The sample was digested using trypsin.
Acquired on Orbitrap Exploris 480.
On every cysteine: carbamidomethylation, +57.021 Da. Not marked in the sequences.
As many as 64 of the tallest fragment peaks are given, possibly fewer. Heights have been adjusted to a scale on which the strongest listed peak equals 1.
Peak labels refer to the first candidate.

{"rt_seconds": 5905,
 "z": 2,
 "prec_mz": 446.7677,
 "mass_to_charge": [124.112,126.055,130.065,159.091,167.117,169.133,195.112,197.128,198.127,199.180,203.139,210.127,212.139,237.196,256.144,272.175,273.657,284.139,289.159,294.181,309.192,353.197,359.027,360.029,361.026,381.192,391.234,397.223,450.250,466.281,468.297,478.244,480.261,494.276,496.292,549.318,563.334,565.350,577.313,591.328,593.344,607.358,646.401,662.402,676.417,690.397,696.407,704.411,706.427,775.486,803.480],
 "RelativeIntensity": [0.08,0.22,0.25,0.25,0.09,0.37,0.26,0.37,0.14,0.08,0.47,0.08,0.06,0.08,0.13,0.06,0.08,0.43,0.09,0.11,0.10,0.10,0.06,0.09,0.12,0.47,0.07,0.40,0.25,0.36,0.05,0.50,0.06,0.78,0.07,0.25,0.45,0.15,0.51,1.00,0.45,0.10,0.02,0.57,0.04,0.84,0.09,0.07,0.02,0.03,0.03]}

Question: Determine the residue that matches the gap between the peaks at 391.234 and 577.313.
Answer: The gap equals 186.079 and corresponds to tryptophan (W), which has a residue mass of 186.079.

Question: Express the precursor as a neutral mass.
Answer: 891.521 Da = 2 × (m/z − 1.00728).

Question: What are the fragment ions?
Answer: 591.328 (int PPPWL) | 690.397 (b6) | 494.276 (int PPWL) | 662.402 (a6) | 577.313 (b5) | 478.244 (int PPPW) | 381.192 (int PPW) | 203.139 (y2) | 397.223 (int PWL) | 169.133 (a2) | 197.128 (b2) | 159.091 (immonium W) | 549.318 (a5) | 294.181 (b3) | 607.358 (int PPWLI) | 696.407 (y6) | 704.411 (int PPPWLI) | 391.234 (b4) | 775.486 (a7) | 803.480 (b7)

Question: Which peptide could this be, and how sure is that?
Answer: VPPPWLIA [0.95]

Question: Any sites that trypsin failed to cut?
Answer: None present.

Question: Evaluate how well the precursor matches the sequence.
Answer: Since the calculated m/z is 446.7682, the error works out to -1.1 ppm.

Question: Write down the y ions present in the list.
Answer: y2 and y6.

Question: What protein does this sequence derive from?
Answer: Splicing factor 3B subunit 2 (SF3B2, Q13435, Homo sapiens), residues 628 to 635; the same sequence is also encoded elsewhere (other genes: 1).